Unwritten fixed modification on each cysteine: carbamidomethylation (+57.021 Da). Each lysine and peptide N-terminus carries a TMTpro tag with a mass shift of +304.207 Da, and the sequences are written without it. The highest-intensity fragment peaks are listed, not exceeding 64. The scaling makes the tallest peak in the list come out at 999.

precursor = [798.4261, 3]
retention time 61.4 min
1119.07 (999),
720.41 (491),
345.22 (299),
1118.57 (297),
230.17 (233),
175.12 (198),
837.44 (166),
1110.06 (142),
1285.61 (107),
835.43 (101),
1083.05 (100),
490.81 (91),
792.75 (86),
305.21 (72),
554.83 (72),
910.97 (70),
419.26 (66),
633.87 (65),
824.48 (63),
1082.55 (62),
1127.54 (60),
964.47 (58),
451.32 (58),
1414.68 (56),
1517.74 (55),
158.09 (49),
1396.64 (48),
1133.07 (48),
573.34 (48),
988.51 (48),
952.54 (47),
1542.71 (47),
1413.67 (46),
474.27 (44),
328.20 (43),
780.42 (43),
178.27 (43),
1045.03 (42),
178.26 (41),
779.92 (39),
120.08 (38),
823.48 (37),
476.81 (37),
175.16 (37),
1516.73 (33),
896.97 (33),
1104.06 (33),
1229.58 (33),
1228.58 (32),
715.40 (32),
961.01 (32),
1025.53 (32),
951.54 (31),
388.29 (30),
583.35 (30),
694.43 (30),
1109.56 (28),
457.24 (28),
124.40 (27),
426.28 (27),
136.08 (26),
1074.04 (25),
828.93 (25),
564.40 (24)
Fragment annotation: {"imm. F": 120.08, "imm. Y": 136.08, "y1-17": 158.09, "y1": 175.12, "whole tag": 305.21, "y3-17": 328.20, "y3": 345.22, "b1": 419.26, "b2^2": 426.28, "y4-17": 457.24, "y4": 474.27, "b3^2": 490.81, "b4^2": 554.83, "y5": 573.34, "b5^2": 583.35, "b6^2": 633.87, "b7^2": 715.40, "y6": 720.41, "b8^2": 779.92, "b8^2 13C": 780.42, "precursor-17^3": 792.75, "b9-17^2": 828.93, "y7": 835.43, "b9^2": 837.44, "b10^2": 910.97, "y8": 964.47, "b13-17^2": 1045.03, "y9": 1127.54, "y10": 1228.58, "y10 13C": 1229.58, "y11": 1285.61, "y12-17": 1396.64, "y12": 1413.67, "y12 13C": 1414.68, "y13": 1542.71}
Shortlist:
  NKEQGTYEDFVEGLR [very strong]
Modified residues: only the fixed ones; Mass error: +1.9 ppm; Matched intensity: 51%; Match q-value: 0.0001; Protein match: Myosin light chain 4 (Myl4, P09541); Location: 122-136; Observed mass: 2392.256 Da; Order not shown by the fragments: G13-L14

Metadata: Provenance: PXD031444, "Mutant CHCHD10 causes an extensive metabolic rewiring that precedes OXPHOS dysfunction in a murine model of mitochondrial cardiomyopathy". Sample: Mus musculus. The digest was prepared with trypsin. Data were collected with HCD fragmentation on Orbitrap Fusion Lumos.